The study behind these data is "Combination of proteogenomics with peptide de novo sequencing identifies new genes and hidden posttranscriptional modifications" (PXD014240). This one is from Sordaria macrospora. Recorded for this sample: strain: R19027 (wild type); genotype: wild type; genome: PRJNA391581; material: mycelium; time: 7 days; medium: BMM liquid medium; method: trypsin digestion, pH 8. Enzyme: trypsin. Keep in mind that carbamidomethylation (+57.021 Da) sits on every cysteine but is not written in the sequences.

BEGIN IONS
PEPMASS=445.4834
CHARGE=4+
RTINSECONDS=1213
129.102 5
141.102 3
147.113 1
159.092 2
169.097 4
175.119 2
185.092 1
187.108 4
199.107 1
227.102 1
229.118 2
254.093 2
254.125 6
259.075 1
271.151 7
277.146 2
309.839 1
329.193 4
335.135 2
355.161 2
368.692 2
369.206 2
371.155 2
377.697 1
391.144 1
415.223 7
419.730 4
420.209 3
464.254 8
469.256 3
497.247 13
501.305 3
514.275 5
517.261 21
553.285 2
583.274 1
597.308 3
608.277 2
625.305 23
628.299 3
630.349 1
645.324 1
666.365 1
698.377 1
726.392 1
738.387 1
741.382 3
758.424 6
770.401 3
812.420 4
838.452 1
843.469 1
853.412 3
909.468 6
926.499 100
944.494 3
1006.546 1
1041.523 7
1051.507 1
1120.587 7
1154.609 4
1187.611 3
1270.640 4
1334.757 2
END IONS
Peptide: NRPEQLDPALCRPGR
How sure: 99%
Mods: only the fixed ones; Calculated mass: 1777.9006 Da; Precursor error: +2.2 ppm; Intensity explained: 65%; Bonds covered: 9 of 14; Protein's organism: Sordaria macrospora; Precursor neutral mass: 1777.904 Da; Specificity: one end was not made by the enzyme; Stretches of unproven order: N1-R2, P3-E4, A9-L10, C11-R12, P13-G14
Matched peaks:
m/z 141.102: int(PA-CO)
m/z 169.097: int(PA)
m/z 175.119: y1
m/z 199.107: int(PE-CO)
m/z 227.102: int(PE)
m/z 229.118: int(LD)
m/z 254.125: b2-NH3
m/z 271.151: b2
m/z 329.193: y3
m/z 355.161: int(PEQ)
m/z 415.223: y7^2+
m/z 497.247: b4
m/z 583.274: int(PEQLD)
m/z 597.308: a5
m/z 608.277: b5-NH3
m/z 625.305: b5
m/z 628.299: y5-NH3
m/z 645.324: y5
m/z 738.387: b6
m/z 741.382: y6-NH3
m/z 812.420: y7-NH3
m/z 853.412: b7
m/z 909.468: y8-NH3
m/z 926.499: y8
m/z 1041.523: y9
m/z 1154.609: y10